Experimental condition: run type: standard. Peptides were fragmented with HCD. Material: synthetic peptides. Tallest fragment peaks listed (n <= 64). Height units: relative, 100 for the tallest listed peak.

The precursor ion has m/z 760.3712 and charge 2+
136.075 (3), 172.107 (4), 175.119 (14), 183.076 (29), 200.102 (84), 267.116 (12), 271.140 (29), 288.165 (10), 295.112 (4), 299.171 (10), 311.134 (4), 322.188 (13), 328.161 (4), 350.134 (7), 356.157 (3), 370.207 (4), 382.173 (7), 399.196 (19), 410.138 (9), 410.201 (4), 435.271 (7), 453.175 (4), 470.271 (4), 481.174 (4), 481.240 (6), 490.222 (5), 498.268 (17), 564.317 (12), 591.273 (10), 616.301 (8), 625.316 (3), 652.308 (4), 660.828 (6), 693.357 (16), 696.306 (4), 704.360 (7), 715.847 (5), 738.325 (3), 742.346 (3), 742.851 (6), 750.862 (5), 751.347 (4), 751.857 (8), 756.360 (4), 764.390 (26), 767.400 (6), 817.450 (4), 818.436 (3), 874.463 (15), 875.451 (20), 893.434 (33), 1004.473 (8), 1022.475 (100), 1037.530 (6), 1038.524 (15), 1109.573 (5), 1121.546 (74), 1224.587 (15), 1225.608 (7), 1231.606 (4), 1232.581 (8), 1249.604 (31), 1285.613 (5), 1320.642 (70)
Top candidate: AQAQVEEAEELFR [99%]
Modified residues: none
Elemental formula: C65H102N18O24
Calculated mass: 1518.7314 Da
Precursor error: -2.4 ppm
Intensity explained: 75%
Bonds covered: 11 of 12
Residues whose order the peaks leave open: A1-Q2
Fragment matches:
y8 1022.475
b2 200.102
y9 1121.546
y11 1320.642
y7 893.434
y10 1249.604
b3 271.140
b2-NH3 183.076
y6 764.390
b4 399.196
b5 498.268
y5 693.357
y1 175.119
y2 322.188
y4 564.317
internal-AQV 299.171
y8-H2O 1004.473
y10-NH3 1232.581
precursor-NH3^2+ 751.857
y10-H2O^2+ 616.301
b4-NH3 382.173
y3 435.271
b5-NH3 481.240
y11^2+ 660.828
y12-H2O^2+ 715.847
y10-H2O 1231.606
internal-QAQ 328.161
y11-NH3^2+ 652.308
a2 172.107
b7 756.360
a5 470.271